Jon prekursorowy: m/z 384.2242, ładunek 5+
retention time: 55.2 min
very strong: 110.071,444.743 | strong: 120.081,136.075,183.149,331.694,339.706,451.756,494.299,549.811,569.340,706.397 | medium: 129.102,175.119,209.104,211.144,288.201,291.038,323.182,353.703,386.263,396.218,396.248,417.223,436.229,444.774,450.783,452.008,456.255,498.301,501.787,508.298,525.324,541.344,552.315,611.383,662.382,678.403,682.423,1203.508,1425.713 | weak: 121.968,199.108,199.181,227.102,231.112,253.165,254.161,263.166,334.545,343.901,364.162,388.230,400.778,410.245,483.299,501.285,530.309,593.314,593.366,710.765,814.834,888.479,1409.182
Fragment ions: y7^2 at 444.743, Imm-H at 110.071, y9^2 at 549.811, internal-PI-28 at 183.149, y5^2 at 331.694, y4 at 525.324, internal-IRVE at 498.301, y1 at 175.119, y4-17 at 508.298, b6 at 682.423, y7-17^2 at 436.229, internal-PI at 211.144, y5 at 662.382, y5-17^2 at 323.182, y8^2 M+1 at 501.787, y6^2 at 396.218, internal-AH at 209.104, internal-RVEA at 456.255, b5 at 611.383, y8^2 at 501.285, internal-PE-28 at 199.108, y4^2 at 263.166, y2-18 at 254.161, a2 at 199.181, internal-PEH at 364.162, internal-PE at 227.102, b7^2 at 410.245, y7 at 888.479
Possible peptides:
- IIRVEAHPIPEHPRPR | 99%
PTMs: none
Elemental formula: C86H141N29O21
Matched intensity: 55%
Bonds covered: 9 of 15
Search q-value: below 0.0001
Observed mass: 1916.085 Da
Residues the ladder does not order: I1-E5, P13-P15

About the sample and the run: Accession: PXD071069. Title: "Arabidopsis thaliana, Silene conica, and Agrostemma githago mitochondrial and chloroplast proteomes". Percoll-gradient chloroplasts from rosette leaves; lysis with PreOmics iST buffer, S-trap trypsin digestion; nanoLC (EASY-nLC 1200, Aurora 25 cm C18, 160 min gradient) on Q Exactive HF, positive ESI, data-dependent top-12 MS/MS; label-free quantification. Recorded for this sample: organism: Arabidopsis thaliana; strain: Col-0; material: purified chloroplasts from rosette leaves; time: about 9 weeks after sowing; medium: potting mix, short day (10 h light); extract: PreOmics iST lysis, S-trap tryptic digest. Digestion enzyme: trypsin. Fragmentation was carried out by HCD, with Q Exactive HF as the instrument.